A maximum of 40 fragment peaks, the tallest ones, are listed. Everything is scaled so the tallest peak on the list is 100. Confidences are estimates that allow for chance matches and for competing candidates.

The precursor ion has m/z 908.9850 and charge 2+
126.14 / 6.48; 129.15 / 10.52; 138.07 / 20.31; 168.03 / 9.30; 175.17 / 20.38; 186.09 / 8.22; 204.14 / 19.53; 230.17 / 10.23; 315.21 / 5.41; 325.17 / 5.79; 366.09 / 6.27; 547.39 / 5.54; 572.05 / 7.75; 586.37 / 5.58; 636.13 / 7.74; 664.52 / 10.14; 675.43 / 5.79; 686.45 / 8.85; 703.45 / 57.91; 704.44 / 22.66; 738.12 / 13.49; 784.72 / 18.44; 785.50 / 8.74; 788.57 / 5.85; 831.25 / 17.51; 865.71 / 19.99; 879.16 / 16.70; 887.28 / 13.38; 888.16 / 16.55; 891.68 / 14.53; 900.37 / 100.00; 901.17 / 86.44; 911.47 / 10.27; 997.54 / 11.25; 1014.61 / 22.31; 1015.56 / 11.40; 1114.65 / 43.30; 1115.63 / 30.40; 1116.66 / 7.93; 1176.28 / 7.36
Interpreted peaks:
  175.17 y1 +R
  703.45 y6
  1014.61 y9 +PVD
  572.05 y10++ +K
  636.13 y12++ +GA
  664.52 y13++ +G
  738.12 y14++ +F
  230.17 b3 +AAS
  547.39 b6 +IFG
  675.43 b8 +GA
  1114.65 b12
  686.45 y6-NH3
  997.54 y9-NH3
  126.14 b2-NH3
  325.17 b4-H2O
  586.37 b7-H2O
  315.21 a4
  900.37 p-H2O++
  704.44 y6 M+1
  1015.56 y9 M+1
  1115.63 b12 M+1
Assignment: AASIFGGAKPVDTAARER, probability 99%
Formula: C78H129N25O25
Precursor mass error: -2.0 ppm
Intensity explained: 56%
Backbone bonds with an ion: 8 of 17
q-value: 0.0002
Protein match: Eukaryotic translation initiation factor 4B (Eif4b, Q8BGD9)
Protein positions: 357-374
Organism: Mus musculus
Measured neutral mass: 1815.955 Da
Order not shown by the fragments: A1-S3, G7-A8, P10-D12, T13-E17

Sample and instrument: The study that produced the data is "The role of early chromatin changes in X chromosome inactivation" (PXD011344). Material from Mus musculus was analysed. Recorded for this sample: strain: TX1072 female embryonic stem cell line or derived clone; material: embryonic stem cell nuclear extract; extract: anti-FLAG immunoprecipitation, on-bead digest. The peptides come from proteins digested with trypsin. Fragmentation: HCD; instrument: Orbitrap Fusion. Fragment m/z values are accurate only to about 0.5.